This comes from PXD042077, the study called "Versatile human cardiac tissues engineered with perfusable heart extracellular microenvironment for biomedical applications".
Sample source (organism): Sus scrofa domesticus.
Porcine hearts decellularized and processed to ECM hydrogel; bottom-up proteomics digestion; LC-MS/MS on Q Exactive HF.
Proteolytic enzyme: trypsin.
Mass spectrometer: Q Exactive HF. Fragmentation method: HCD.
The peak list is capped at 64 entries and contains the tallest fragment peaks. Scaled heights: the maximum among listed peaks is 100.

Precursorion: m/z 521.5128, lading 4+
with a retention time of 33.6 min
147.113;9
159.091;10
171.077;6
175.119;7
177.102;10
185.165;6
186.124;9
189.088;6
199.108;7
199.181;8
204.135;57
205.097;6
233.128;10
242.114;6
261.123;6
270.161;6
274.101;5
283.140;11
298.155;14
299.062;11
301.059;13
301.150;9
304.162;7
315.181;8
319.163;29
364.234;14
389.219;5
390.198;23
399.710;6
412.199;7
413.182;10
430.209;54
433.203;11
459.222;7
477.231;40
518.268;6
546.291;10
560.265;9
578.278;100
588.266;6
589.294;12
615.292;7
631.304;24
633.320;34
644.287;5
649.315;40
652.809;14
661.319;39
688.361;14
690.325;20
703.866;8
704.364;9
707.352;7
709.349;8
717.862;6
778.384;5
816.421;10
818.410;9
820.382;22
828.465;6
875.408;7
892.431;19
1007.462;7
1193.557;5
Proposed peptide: KWDPYKQGFGNIATSADGK (near certain)
Modified residues: none | Chemical formula: C94H139N25O29 | Error: +2.4 ppm | Share of listed intensity explained: 65% | Precursor neutral mass: 2082.022 Da
Explained peaks: 147.113 y1 | 159.091 imm W | 171.077 int(TS-H2O) | 177.102 int(GF-CO) | 186.124 y2-H2O | 189.088 int(TS) | 204.135 y2 | 205.097 int(GF) | 233.128 int(PY-CO) | 261.123 int(PY) | 298.155 b2-NH3 | 301.150 y3-H2O | 315.181 b2 | 319.163 y3 | 389.219 int(PYK) | 390.198 y4 | 412.199 b3-H2O | 413.182 b3-NH3 | 430.209 b3 | 459.222 y5-H2O | 477.231 y5 | 560.265 y6-H2O | 578.278 y6 | 631.304 y7-H2O | 649.315 y7 | 652.809 b11-NH3++ | 661.319 b11++ | 690.325 b5 | 709.349 b12-NH3++ | 717.862 b12++